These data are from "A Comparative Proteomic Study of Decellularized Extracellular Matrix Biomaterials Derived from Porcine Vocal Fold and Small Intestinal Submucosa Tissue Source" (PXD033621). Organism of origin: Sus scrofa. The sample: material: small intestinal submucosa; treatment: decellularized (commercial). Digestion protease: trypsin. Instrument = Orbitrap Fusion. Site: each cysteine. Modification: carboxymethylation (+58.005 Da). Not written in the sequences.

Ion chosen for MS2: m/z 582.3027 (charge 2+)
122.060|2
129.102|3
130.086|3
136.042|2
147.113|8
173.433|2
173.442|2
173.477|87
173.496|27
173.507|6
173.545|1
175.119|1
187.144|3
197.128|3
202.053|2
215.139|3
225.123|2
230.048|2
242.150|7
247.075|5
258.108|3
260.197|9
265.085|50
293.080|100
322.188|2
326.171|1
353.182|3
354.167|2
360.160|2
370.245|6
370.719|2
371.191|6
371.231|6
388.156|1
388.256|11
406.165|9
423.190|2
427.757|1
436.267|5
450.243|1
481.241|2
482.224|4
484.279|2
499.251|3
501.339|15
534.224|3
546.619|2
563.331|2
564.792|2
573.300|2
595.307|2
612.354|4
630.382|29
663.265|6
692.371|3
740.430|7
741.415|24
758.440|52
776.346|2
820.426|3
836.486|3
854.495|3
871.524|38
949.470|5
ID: M(+31.99)ELQEIQLK (0.45); or M(+31.99)EIQEIQLK (0.45)
Leucine and isoleucine cannot be told apart here.
Measured neutral mass: 1162.591 Da
Peak labels for the first candidate: 129.102 [y1-18], 130.086 [y1-17], 136.042 [a1], 147.113 [y1], 242.150 [internal-LQ], 258.108 [internal-QE], 260.197 [y2], 265.085 [a2], 293.080 [b2], 353.182 [internal-ELQ-18], 370.245 [y3-18], 370.719 [y6-18^2], 371.191 [internal-ELQ], 371.231 [y3-17], 388.156 [b3-18], 388.256 [y3], 406.165 [b3], 427.757 [y7-17^2], 436.267 [y7^2], 484.279 [internal-LQEI], 499.251 [internal-QEIQ], 501.339 [y4], 534.224 [b4], 573.300 [parent-18^2], 630.382 [y5], 663.265 [b5], 740.430 [y6-18], 741.415 [y6-17], 758.440 [y6], 776.346 [b6], 854.495 [y7-17], 871.524 [y7]